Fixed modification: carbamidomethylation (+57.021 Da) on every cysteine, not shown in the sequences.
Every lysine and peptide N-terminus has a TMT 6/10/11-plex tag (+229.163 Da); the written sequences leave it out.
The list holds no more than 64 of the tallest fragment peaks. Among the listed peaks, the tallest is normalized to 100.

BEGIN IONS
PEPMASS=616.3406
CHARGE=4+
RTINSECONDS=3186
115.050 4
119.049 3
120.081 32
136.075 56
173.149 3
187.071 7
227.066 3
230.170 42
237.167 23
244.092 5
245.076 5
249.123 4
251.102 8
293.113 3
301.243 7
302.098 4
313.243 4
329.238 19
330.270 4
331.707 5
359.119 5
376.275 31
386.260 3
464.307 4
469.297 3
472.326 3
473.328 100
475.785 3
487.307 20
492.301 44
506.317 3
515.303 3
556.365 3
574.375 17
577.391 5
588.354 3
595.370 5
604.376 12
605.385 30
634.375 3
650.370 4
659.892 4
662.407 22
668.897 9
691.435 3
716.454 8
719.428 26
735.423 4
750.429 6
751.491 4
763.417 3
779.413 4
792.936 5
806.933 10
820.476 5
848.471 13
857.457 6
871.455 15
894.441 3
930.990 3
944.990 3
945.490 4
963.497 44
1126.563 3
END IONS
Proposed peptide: VYIGGEDYEKEFTPK
How sure: almost certain
Could also be: nothing close
Monoisotopic mass: 2461.3349 Da
Bond coverage: 14 of 14
Protein: Indolethylamine N-methyltransferase (Inmt, P40936)
Residues: 5-19
Measured neutral mass: 2461.333 Da
Ion assignments: 376.28 [y1] | 473.33 [y2] | 237.17 [y2++] | 574.38 [y3] | 604.38 [y6++] | 668.90 [y7++] | 750.43 [y8++] | 329.24 [b1] | 492.30 [b2] | 605.39 [b3] | 662.41 [b4] | 719.43 [b5] | 848.47 [b6] | 963.50 [b7] | 1126.56 [b8] | 806.93 [b10++] | 871.46 [b11++] | 944.99 [b12++] | 556.37 [y3-H2O] | 595.37 [y6-H2O++] | 659.89 [y7-H2O++] | 945.49 [b7-H2O] | 301.24 [a1] | 464.31 [a2] | 577.39 [a3] | 691.44 [a5] | 820.48 [a6] | 115.05 [internal GG] | 187.07 [internal GE] | 227.07 [internal ED-H2O] | 244.09 [internal GGE] | 245.08 [internal ED] | 249.12 [internal FT] | 293.11 [internal YE] | 302.10 [internal GED] | 359.12 [internal GGED] | 469.30 [internal EK-H2O] | 487.31 [internal EK] | 634.38 [internal KEF] | 650.37 [internal YEK] | 735.42 [internal KEFT] | 763.42 [internal EKEF] | 779.41 [internal YEKE] | 120.08 [F immonium] | 136.08 [Y immonium] | 230.17 [cleaved tag]

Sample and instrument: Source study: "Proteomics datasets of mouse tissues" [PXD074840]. Taxonomy: Mus musculus. The sample: strain: C57BL/6N; sex: male and female mixed in TMT set. Protein digestion was performed with trypsin. Mass spectrometer: Orbitrap Exploris 240. Fragmentation method: HCD.